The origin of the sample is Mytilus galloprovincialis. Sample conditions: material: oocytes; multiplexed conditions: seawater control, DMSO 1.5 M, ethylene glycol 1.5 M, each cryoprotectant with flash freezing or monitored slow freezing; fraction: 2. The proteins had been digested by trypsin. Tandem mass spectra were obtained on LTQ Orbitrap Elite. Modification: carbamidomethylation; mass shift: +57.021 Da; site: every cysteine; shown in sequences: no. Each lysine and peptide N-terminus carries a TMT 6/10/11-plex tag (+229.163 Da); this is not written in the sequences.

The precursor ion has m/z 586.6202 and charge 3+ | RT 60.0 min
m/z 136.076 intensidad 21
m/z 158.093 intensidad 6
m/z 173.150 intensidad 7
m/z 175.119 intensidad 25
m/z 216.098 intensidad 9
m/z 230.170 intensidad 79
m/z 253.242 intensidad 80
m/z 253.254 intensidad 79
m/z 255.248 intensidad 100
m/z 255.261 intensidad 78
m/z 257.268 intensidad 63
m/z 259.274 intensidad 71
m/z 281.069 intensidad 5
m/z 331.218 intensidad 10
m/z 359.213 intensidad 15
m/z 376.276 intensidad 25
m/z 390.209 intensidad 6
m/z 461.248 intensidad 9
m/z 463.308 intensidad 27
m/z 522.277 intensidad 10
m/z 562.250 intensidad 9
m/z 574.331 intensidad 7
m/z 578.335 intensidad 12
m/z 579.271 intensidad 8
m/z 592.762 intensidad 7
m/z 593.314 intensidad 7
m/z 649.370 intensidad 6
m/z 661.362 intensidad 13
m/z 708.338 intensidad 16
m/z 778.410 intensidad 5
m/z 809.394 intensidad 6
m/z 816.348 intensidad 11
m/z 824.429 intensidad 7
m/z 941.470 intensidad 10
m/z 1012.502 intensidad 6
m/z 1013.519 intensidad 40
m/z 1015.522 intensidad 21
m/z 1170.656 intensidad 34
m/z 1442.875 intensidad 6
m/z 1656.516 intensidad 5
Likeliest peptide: GCDRDTYSIASQR, probability 90%
Mods: only the fixed ones; Elemental formula: C68[13C]4H117N22[15N]O26S; Calculated monoisotopic mass: 1756.8365 Da; Precursor error: +1.3 ppm; From protein: Cadherin domain-containing protein (MGAL_10B071364, A0A8B6GGN1); Location: 230-242; Species: Mytilus galloprovincialis; Stretches of unproven order: G1-D3, R4-T6, S11-Q12
Fragment ions: 136.076: Y immonium; 158.093: y1-NH3; 175.119: y1; 230.170: whole tag; 390.209: y3; 461.248: y4; 562.250: b3; 574.331: y5; 592.762: b8²⁺; 661.362: y6; 816.348: b5-NH3; 824.429: y7